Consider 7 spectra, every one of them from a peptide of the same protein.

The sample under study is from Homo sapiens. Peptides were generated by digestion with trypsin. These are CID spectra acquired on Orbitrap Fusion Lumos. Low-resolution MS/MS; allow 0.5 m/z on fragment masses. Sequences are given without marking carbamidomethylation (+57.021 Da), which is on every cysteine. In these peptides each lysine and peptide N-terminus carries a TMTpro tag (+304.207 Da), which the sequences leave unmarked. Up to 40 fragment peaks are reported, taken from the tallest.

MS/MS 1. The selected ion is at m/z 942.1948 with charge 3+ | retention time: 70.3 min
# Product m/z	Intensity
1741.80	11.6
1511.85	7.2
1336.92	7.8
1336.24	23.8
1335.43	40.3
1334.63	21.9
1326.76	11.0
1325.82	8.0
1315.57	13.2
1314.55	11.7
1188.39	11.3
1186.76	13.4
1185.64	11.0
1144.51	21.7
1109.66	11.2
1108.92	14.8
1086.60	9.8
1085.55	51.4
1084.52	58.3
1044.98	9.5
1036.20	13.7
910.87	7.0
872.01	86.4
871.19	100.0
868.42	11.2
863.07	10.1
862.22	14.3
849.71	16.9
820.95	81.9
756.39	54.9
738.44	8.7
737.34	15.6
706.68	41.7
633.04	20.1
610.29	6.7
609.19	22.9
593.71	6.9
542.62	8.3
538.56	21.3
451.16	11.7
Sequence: GKPMLEFVETPSYQASK
P(correct): 0.99
Peak assignments:
  451.16 y1
  609.19 y3
  737.34 y4
  1084.52 y7
  542.62 y7++
  1185.64 y8
  593.71 y8++
  1314.55 y9
  633.04 b6++
  756.39 b8++
  820.95 b9++
  871.19 b10++
  1044.98 b13++
  1108.92 b14++
  1144.51 b15++
  610.29 y3 isotope
  738.44 y4 isotope

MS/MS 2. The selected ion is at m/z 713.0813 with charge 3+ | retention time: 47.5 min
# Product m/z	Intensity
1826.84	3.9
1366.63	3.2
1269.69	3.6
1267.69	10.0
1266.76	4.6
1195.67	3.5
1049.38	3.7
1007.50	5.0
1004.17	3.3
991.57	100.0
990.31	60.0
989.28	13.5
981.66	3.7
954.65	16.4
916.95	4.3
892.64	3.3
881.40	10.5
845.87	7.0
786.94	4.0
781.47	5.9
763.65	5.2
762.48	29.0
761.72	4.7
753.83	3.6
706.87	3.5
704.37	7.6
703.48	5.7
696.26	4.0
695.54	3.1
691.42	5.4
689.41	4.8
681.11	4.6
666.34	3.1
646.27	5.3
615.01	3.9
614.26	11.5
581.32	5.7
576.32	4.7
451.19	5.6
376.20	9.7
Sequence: AAEIASEKDYK
P(correct): 0.99
Peak assignments:
  451.19 y1
  614.26 y2
  581.32 y4++
  781.47 y8++
  845.87 y9++
  881.40 y10++
  376.20 b1
  576.32 b3
  689.41 b4
  762.48 b9++

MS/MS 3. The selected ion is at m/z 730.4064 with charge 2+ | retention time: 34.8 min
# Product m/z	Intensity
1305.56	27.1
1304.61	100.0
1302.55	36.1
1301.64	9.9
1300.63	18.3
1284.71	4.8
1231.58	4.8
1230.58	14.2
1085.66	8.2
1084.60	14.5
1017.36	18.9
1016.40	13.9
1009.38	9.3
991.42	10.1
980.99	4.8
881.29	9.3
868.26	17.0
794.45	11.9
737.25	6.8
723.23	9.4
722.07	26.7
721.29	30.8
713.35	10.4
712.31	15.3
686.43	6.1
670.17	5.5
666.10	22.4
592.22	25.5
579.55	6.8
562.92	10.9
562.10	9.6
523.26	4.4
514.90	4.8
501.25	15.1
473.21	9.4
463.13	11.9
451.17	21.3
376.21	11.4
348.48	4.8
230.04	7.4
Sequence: ASEMASQK
P(correct): 0.99
Peak assignments:
  451.17 y1
  579.55 y2
  666.10 y3
  737.25 y4
  868.26 y5
  1084.60 y7
  376.21 b1
  463.13 b2
  592.22 b3
  794.45 b5
  881.29 b6
  1009.38 b7
  562.10 y2-NH3
  991.42 b7-H2O
  721.29 precursor-H2O++
  1085.66 y7 isotope

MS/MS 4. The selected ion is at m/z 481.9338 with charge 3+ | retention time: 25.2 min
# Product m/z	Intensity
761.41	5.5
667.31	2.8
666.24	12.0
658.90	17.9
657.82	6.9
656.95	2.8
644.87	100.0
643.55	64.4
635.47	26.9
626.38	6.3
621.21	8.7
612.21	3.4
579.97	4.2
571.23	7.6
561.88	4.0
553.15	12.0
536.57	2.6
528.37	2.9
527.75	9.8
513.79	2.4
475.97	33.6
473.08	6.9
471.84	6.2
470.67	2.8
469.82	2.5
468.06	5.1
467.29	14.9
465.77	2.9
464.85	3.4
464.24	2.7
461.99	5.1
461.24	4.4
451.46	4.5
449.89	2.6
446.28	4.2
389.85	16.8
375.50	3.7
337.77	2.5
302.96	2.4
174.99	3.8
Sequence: RTSEIYSQR
P(correct): 0.99
Peak assignments:
  174.99 y1
  553.15 y4
  666.24 y5
  461.24 b1
  389.85 b4++
  446.28 b5++
  527.75 b6++
  571.23 b7++
  635.47 b8++
  621.21 a3
  475.97 precursor-H2O+++
  667.31 y5 isotope

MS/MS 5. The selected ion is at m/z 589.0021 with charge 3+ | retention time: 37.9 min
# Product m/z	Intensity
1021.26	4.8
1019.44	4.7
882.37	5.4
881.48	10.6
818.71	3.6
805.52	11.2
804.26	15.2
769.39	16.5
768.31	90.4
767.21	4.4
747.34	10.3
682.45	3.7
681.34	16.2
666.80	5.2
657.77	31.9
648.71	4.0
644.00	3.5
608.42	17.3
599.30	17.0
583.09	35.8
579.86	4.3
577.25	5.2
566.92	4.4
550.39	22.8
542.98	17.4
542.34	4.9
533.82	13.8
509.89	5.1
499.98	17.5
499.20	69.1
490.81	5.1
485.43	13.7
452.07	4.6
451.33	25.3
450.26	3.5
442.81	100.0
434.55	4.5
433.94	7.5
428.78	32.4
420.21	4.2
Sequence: EAQNHISMVK
P(correct): 0.99
Peak assignments:
  451.33 y1
  550.39 y2
  681.34 y3
  768.31 y4
  881.48 y5
  509.89 y6++
  566.92 y7++
  747.34 b4
  442.81 b5++
  499.20 b6++
  542.98 b7++
  608.42 b8++
  657.77 b9++
  533.82 b7-H2O++
  599.30 b8-H2O++
  583.09 precursor-H2O+++
  682.45 y3 isotope
  769.39 y4 isotope
  882.37 y5 isotope

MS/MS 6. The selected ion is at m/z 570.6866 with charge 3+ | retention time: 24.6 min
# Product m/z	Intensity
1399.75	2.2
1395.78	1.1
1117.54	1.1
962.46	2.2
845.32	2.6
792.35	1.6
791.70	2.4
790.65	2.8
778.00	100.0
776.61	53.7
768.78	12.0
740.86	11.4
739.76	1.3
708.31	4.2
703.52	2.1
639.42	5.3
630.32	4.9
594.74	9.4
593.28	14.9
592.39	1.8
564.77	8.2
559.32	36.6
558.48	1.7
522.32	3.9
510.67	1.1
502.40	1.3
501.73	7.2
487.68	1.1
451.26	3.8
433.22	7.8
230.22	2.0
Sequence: QKHDAAK
P(correct): 0.99
Peak assignments:
  451.26 y1
  522.32 y2
  593.28 y3
  708.31 y4
  845.32 y5
  639.42 y6++
  501.73 b3++
  1117.54 b4
  559.32 b4++
  594.74 b5++
  564.77 precursor-H2O+++

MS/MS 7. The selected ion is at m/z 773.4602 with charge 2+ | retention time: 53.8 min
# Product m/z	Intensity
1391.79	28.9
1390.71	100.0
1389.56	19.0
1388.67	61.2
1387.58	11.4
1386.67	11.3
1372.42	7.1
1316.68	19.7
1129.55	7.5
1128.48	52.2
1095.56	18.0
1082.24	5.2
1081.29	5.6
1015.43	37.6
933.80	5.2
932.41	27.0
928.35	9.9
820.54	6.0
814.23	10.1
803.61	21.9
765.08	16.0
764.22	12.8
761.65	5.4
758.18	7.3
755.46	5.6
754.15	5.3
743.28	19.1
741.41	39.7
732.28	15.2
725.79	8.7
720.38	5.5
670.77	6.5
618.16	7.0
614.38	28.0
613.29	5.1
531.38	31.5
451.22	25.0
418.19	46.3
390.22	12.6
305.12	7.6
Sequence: IISNAEYK
P(correct): 0.99
Peak assignments:
  451.22 y1
  614.38 y2
  743.28 y3
  814.23 y4
  928.35 y5
  1015.43 y6
  1128.48 y7
  418.19 b1
  531.38 b2
  618.16 b3
  732.28 b4
  803.61 b5
  932.41 b6
  1095.56 b7
  390.22 a1
  764.22 precursor-H2O++
  1129.55 y7 isotope

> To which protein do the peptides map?
Nebulette (NEBL, O76041).

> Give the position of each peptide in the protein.
QKHDAAK (128-134), IISNAEYK (191-198), GKPMLEFVETPSYQASK (348-364), AAEIASEKDYK (477-487), ASEMASQK (514-521), RTSEIYSQR (550-558), EAQNHISMVK (775-784).

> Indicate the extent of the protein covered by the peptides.
70 of the 1014 residues, or 7%.